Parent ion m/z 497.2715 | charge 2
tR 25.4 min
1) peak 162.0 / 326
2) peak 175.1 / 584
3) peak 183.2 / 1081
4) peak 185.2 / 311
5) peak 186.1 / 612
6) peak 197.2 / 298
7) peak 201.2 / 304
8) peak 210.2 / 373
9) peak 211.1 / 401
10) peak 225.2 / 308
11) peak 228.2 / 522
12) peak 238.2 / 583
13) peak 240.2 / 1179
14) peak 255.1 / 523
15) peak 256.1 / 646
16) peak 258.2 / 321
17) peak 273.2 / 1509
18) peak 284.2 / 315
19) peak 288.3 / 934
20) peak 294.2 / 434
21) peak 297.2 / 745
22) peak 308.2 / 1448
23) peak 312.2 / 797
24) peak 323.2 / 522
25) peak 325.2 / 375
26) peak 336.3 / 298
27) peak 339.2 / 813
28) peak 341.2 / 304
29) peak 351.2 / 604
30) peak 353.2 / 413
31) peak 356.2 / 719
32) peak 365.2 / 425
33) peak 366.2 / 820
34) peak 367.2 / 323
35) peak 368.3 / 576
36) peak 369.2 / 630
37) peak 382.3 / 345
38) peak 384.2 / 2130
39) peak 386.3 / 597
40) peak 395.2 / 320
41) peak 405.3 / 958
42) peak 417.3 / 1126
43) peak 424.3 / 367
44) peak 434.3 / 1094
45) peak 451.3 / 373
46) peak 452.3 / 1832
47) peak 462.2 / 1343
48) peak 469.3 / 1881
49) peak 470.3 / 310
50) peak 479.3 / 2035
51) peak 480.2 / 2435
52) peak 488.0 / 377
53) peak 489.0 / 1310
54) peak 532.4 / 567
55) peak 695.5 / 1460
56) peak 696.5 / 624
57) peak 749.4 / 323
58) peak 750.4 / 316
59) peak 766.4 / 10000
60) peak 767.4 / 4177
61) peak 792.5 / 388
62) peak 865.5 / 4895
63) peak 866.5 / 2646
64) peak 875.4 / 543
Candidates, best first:
1) KVAYDELR (prob. 99%)
Modified residues: none | Calculated mass: 992.5291 Da | Bonds covered: 7 of 7 | Neutral mass: 992.528 Da | Residues the ladder does not order: none
Labelled peaks:
1) peak 162.0 / 326 (unassigned)
2) peak 175.1 / 584 (y1)
3) peak 183.2 / 1081 (unassigned)
4) peak 185.2 / 311 (unassigned)
5) peak 186.1 / 612 (unassigned)
6) peak 197.2 / 298 (unassigned)
7) peak 201.2 / 304 (unassigned)
8) peak 210.2 / 373 (b2-H2O)
9) peak 211.1 / 401 (b2-NH3)
10) peak 225.2 / 308 (unassigned)
11) peak 228.2 / 522 (b2)
12) peak 238.2 / 583 (unassigned)
13) peak 240.2 / 1179 (unassigned)
14) peak 255.1 / 523 (unassigned)
15) peak 256.1 / 646 (unassigned)
16) peak 258.2 / 321 (unassigned)
17) peak 273.2 / 1509 (unassigned)
18) peak 284.2 / 315 (unassigned)
19) peak 288.3 / 934 (y2)
20) peak 294.2 / 434 (unassigned)
21) peak 297.2 / 745 (unassigned)
22) peak 308.2 / 1448 (unassigned)
23) peak 312.2 / 797 (unassigned)
24) peak 323.2 / 522 (unassigned)
25) peak 325.2 / 375 (unassigned)
26) peak 336.3 / 298 (unassigned)
27) peak 339.2 / 813 (y5-H2O^2)
28) peak 341.2 / 304 (unassigned)
29) peak 351.2 / 604 (unassigned)
30) peak 353.2 / 413 (unassigned)
31) peak 356.2 / 719 (unassigned)
32) peak 365.2 / 425 (unassigned)
33) peak 366.2 / 820 (unassigned)
34) peak 367.2 / 323 (unassigned)
35) peak 368.3 / 576 (unassigned)
36) peak 369.2 / 630 (unassigned)
37) peak 382.3 / 345 (unassigned)
38) peak 384.2 / 2130 (unassigned)
39) peak 386.3 / 597 (unassigned)
40) peak 395.2 / 320 (unassigned)
41) peak 405.3 / 958 (unassigned)
42) peak 417.3 / 1126 (y3)
43) peak 424.3 / 367 (unassigned)
44) peak 434.3 / 1094 (a4)
45) peak 451.3 / 373 (unassigned)
46) peak 452.3 / 1832 (unassigned)
47) peak 462.2 / 1343 (b4)
48) peak 469.3 / 1881 (unassigned)
49) peak 470.3 / 310 (unassigned)
50) peak 479.3 / 2035 (unassigned)
51) peak 480.2 / 2435 (unassigned)
52) peak 488.0 / 377 (unassigned)
53) peak 489.0 / 1310 (unassigned)
54) peak 532.4 / 567 (y4)
55) peak 695.5 / 1460 (y5)
56) peak 696.5 / 624 (y5 M+1)
57) peak 749.4 / 323 (y6-NH3)
58) peak 750.4 / 316 (unassigned)
59) peak 766.4 / 10000 (y6)
60) peak 767.4 / 4177 (y6 M+1)
61) peak 792.5 / 388 (unassigned)
62) peak 865.5 / 4895 (y7)
63) peak 866.5 / 2646 (y7 M+1)
64) peak 875.4 / 543 (unassigned)

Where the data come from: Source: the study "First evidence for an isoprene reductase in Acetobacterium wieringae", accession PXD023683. Recorded for this sample: organism: enrichment culture (Acetobacterium wieringae and Comamonas sp.); material: cells; medium: H2/bicarbonate minimal medium; treatment: isoprene; time: 10 days. Enzyme used for proteolysis: trypsin. Instrument: Orbitrap Fusion Lumos (fragmentation by HCD). Expect fragment mass errors of up to 0.5 m/z.